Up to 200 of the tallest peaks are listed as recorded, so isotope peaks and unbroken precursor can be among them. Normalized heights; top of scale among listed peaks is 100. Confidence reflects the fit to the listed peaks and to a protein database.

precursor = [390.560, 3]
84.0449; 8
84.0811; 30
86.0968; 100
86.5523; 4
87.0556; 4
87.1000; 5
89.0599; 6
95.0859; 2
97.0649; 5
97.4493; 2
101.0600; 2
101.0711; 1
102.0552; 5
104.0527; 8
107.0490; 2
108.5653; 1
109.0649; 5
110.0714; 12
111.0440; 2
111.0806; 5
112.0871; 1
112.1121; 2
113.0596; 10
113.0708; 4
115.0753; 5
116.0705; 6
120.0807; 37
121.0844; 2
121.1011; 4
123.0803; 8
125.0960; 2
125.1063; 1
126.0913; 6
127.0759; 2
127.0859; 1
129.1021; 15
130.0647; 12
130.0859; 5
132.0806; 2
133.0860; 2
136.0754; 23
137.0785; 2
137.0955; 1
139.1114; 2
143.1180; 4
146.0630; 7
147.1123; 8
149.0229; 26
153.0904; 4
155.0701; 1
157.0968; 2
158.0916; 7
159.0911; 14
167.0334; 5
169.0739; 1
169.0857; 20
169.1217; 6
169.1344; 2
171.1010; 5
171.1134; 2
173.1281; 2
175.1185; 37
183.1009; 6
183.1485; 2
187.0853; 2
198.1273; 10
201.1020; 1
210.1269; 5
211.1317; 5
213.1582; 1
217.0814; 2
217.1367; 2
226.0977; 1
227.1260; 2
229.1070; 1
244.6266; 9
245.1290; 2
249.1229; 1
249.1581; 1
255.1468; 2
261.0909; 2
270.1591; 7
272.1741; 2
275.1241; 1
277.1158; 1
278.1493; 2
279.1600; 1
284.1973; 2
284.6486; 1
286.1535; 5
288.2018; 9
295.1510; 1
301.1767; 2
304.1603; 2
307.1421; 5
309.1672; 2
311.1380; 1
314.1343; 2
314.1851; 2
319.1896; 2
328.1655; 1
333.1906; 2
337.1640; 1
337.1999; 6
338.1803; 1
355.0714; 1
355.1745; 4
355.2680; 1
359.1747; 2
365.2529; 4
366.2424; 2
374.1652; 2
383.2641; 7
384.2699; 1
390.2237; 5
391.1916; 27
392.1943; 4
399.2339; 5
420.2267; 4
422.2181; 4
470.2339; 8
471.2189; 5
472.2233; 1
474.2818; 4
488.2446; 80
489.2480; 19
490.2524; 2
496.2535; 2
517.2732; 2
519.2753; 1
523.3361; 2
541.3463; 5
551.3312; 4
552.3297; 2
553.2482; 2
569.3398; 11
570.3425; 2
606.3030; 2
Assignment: [+42.0106]-KLVWIPSER
Probability correct: 35%
Close rivals: K[+42.0106]LVWIPSER 5%
Measured neutral mass: 1168.658 Da
Interpreted peaks for the first candidate:
m/z 86.0968: L/I immonium
m/z 488.2446: y4
m/z 175.1185: y1
m/z 84.0811: K-NH3 immonium
m/z 489.2480: y4 13C
m/z 159.0911: W immonium
m/z 569.3398: b4
m/z 244.6266: y4(2+)
m/z 84.0449: E-H2O immonium
m/z 470.2339: y4-H2O
m/z 158.0916: y1-NH3
m/z 383.2641: b3
m/z 102.0552: E immonium
m/z 541.3463: a4
m/z 471.2189: y4-NH3
m/z 87.1000: L/I immonium 13C
m/z 286.1535: y2-H2O
m/z 143.1180: a1
m/z 365.2529: b3-H2O
m/z 551.3312: b4-H2O
m/z 552.3297: b4-H2O 13C
m/z 171.1134: b1
m/z 570.3425: b4 13C
m/z 490.2524: y4 13C2
m/z 314.1343: PSE internal
m/z 217.0814: SE internal
m/z 245.1290: y4(2+) 13C
m/z 304.1603: y2
m/z 366.2424: b3-NH3
m/z 284.1973: b2
m/z 374.1652: y3-NH3
m/z 112.0871: R-NH3 immonium
m/z 472.2233: y4-NH3 13C
m/z 384.2699: b3 13C
m/z 355.2680: a3
m/z 213.1582: LV internal

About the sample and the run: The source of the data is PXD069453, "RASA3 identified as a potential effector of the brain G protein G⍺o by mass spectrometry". The sample originates from Mus musculus. Experimental condition: material: whole brain lysate immunoprecipitate; treatment: anti-Gαo IP, GTPγS; dose: 100 µM nucleotide; extract: gel plug in-gel tryptic digest. Proteins were proteolysed with trypsin. Which instrument? Q Exactive Plus.